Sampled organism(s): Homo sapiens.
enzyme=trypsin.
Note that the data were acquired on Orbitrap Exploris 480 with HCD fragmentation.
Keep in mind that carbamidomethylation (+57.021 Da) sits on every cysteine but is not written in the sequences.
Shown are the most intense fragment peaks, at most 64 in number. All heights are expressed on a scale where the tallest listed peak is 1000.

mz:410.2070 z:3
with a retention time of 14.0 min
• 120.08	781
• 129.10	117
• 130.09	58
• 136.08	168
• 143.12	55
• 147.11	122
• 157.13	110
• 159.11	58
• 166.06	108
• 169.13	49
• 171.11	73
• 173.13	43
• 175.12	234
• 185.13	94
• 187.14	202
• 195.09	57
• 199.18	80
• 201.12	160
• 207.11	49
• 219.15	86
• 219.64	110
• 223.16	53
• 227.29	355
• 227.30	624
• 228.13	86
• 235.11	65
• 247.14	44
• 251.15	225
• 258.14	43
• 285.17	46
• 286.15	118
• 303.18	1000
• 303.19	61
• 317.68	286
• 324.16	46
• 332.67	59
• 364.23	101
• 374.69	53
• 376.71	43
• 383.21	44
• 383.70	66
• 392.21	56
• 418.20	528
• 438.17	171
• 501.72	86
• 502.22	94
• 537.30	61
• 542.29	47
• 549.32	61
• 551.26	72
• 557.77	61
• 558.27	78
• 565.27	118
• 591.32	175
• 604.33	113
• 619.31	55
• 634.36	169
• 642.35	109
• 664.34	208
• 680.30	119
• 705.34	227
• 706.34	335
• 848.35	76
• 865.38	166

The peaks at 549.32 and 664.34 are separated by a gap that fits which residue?
Measured gap 115.02 versus residue mass 115.03: a match to aspartate (D).

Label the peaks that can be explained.
m/z 175.12: y1+
m/z 303.18: y2+
m/z 418.20: y3+
m/z 565.27: y4+
m/z 680.30: y5+
m/z 865.38: y7+
m/z 501.72: y8++
m/z 558.27: y9++
m/z 364.23: b3+
m/z 549.32: b5+
m/z 664.34: b6+
m/z 332.67: b6++
m/z 285.17: y2-H2O+
m/z 286.15: y2-NH3+
m/z 848.35: y7-NH3+
m/z 324.16: b6-NH3++
m/z 199.18: a2+
m/z 195.09: int(HG)
m/z 223.16: int(IH-CO)
m/z 251.15: int(IH)
m/z 438.17: int(HGQD)
m/z 120.08: F immonium
m/z 502.22: y8++ M+1

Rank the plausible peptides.
IIHGQDFDQR 0.99

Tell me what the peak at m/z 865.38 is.
Ion: y7+. m/z: 865.38. Corresponds to the last 7 residues (GQDFDQR), charge 1+.